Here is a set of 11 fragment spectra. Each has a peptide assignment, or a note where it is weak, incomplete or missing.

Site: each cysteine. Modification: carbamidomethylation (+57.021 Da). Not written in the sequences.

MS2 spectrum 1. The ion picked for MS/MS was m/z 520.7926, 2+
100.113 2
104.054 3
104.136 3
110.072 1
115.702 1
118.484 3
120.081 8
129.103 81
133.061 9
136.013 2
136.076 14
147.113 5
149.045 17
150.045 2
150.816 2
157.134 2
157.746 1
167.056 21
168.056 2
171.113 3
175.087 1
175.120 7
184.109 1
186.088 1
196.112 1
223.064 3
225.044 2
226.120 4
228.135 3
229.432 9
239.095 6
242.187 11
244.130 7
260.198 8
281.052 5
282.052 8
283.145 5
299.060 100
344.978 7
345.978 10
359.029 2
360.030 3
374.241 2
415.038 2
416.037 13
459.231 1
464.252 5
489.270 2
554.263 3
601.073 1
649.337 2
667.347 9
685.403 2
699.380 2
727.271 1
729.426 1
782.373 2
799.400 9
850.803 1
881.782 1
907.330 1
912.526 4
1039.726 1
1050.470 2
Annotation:
y1+ +N 133.06
y3+ +KL 374.24
y4+ +D 489.27
y6+ +YF 799.40
y7++ +K 464.25
b2+ +LK 242.19
b5+ +YFD 667.35
y2-H2O+ 228.14
y6-NH3+ 782.37
b5-H2O+ 649.34
imm F 120.08
imm Y 136.08
Plausible peptides:
1) LKYFDKLN	0.70
2) something else	0.30

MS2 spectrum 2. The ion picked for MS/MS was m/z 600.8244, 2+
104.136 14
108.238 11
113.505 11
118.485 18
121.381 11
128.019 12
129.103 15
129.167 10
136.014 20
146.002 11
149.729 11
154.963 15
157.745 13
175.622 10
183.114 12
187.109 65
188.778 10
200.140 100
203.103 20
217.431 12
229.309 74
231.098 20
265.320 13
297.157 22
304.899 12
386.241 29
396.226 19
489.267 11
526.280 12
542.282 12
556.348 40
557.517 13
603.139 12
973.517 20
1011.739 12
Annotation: no ion series assigned
Plausible peptides: unknown

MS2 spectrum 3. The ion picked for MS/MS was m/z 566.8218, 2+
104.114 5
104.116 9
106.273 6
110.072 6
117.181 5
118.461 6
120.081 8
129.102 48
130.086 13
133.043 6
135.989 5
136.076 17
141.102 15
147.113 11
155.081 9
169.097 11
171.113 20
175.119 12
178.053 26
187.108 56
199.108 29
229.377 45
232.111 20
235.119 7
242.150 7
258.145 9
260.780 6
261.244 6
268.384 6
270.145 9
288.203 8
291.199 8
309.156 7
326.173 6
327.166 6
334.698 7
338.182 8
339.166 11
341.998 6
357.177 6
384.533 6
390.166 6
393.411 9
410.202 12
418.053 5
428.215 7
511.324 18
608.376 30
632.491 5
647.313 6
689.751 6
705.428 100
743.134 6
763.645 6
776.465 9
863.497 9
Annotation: no ion series assigned
Plausible peptides: unidentified

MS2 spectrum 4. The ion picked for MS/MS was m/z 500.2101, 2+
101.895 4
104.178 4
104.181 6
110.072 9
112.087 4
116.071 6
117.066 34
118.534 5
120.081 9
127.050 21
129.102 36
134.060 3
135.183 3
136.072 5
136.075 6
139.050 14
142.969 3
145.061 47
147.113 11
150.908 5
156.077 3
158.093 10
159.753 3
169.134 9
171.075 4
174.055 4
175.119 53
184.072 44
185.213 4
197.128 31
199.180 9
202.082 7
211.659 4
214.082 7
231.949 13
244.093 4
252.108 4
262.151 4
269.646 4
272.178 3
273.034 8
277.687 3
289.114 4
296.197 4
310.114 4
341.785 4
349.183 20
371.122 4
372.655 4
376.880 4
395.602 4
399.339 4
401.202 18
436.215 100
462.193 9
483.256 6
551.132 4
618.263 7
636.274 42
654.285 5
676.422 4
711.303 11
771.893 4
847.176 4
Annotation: no ion series assigned
Plausible peptides: unassigned

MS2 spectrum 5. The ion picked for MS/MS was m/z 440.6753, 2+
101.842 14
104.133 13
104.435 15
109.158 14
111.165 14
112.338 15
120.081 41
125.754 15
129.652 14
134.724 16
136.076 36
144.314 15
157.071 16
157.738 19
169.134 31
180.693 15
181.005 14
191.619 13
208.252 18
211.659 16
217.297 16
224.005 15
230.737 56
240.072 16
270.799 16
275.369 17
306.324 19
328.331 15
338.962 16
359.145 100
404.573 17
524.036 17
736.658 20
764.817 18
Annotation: no ion series assigned
Plausible peptides: no confident match

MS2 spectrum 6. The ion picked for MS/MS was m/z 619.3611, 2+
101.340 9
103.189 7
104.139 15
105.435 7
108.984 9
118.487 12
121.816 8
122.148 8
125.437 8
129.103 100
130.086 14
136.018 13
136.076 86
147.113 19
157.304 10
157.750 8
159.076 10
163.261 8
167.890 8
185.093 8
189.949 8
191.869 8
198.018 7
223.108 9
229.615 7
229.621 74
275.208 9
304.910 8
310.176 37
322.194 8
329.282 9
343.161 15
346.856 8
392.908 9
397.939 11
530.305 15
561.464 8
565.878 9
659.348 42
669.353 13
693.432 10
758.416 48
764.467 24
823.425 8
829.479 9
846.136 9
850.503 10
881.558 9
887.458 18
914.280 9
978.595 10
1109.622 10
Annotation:
y1+ +K 147.11
y2+ +Y 310.18
y8+ 850.50
y11+ +TGT 1109.62
b9+ 829.48
y1-H2O+ 129.10
y1-NH3+ 130.09
imm Y 136.08
Plausible peptides:
1) KTGTTIAGVVYK	0.90

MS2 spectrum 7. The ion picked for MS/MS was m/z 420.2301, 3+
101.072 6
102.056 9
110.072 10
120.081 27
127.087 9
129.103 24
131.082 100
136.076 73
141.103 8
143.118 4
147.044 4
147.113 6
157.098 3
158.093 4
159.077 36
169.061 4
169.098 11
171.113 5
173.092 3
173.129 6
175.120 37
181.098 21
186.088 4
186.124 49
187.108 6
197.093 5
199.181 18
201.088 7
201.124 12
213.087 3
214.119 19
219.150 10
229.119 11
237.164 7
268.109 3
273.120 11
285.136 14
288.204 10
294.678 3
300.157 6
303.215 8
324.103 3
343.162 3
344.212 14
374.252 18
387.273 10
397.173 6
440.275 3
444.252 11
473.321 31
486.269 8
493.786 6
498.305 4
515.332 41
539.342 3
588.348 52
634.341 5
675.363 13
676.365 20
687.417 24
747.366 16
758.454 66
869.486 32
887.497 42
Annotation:
y1+ +R 175.12
y2+ +K 303.22
y3+ +A 374.25
y4+ +V 473.32
y4++ 237.16
y5+ +D 588.35
y5++ 294.68
y6+ +V 687.42
y6++ 344.21
y7+ +A 758.45
y8+ +E 887.50
y8++ 444.25
y9++ +V 493.79
b2+ +SA 159.08
b3+ +N 273.12
y1-NH3+ 158.09
y8-H2O+ 869.49
a2+ 131.08
internal AV-CO 143.12
internal AV 171.11
internal EA-CO 173.09
internal AN 186.09
internal NV-CO 186.12
internal EA 201.09
internal VE-CO 201.12
internal NV 214.12
internal VE 229.12
internal VEA 300.16
internal NVE 343.16
imm E 102.06
Plausible peptides:
1) SANVEAVDVAKR	0.99

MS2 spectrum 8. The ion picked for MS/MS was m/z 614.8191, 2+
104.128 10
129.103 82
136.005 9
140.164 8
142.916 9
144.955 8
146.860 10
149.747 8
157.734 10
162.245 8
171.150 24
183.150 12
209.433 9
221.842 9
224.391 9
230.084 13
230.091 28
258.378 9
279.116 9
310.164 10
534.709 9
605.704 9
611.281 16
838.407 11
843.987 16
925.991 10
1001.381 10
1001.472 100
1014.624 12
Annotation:
y5+ 611.28
y7+ +NI 838.41
y8+ +Y 1001.47
Plausible peptides:
1) KVYNISDFSR	0.90

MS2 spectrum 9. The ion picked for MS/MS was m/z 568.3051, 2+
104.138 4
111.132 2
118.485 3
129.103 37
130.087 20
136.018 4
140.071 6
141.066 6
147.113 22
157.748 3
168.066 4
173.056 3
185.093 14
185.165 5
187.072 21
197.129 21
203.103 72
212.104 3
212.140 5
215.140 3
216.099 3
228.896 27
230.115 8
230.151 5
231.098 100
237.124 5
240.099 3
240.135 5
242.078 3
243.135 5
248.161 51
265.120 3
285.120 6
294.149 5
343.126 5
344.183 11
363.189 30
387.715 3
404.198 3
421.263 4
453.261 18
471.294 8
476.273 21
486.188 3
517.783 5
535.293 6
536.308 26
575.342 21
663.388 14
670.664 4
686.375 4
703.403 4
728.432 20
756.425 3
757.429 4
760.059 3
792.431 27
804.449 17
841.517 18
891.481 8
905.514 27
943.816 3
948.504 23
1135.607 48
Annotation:
y1+ +K 147.11
y2+ +M[+15.9949] 294.15
y4+ +LQ 535.29
y5+ +K 663.39
y6+ +E 792.43
y7+ +I 905.51
y7++ 453.26
y8++ +E 517.78
b2+ +TE 231.10
b3+ +I 344.18
y1-H2O+ 129.10
y1-NH3+ 130.09
y2-CH4SO+ 230.15
y3-H2O+ 404.20
y4-CH4SO+ 471.29
y6-CH4SO+ 728.43
y6-H2O++ 387.72
y7-CH4SO+ 841.52
y7-CH4SO++ 421.26
a2+ 203.10
p-CH4SO++ 536.31
p+ 1135.61
Plausible peptides:
1) TEIEKLQM[+15.9949]K	0.99

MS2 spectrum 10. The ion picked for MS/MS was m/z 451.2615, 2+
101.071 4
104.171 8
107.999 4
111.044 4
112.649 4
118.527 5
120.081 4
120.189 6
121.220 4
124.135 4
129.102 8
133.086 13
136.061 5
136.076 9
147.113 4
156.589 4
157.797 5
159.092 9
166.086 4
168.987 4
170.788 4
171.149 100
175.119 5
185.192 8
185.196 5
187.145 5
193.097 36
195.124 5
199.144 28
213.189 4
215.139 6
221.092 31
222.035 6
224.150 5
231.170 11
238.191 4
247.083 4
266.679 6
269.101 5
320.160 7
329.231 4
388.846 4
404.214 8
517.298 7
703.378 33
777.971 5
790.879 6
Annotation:
y1+ +K 147.11
y3+ +QE 404.21
y4+ +L 517.30
y5+ +W 703.38
b2+ +VV 199.14
y1-H2O+ 129.10
a2+ 171.15
imm Q 101.07
imm W 159.09
Plausible peptides:
1) VVWLQEK	0.65
2) something else	0.35

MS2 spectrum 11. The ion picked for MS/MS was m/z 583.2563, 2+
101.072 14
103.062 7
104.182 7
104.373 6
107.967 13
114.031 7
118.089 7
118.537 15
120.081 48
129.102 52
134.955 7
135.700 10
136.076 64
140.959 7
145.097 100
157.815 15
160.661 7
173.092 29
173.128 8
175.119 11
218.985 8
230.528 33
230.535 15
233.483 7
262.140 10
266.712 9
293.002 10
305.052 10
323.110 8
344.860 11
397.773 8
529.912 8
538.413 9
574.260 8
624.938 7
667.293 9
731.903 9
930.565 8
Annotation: no ion series assigned
Plausible peptides: unassigned

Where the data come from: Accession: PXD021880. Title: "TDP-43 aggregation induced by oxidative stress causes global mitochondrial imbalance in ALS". Material from Mus musculus was analysed. Enzyme: trypsin. The instrument used was Q Exactive HF. Multiply charged fragments may be listed at their singly charged m/z, since the data were charge-deconvoluted.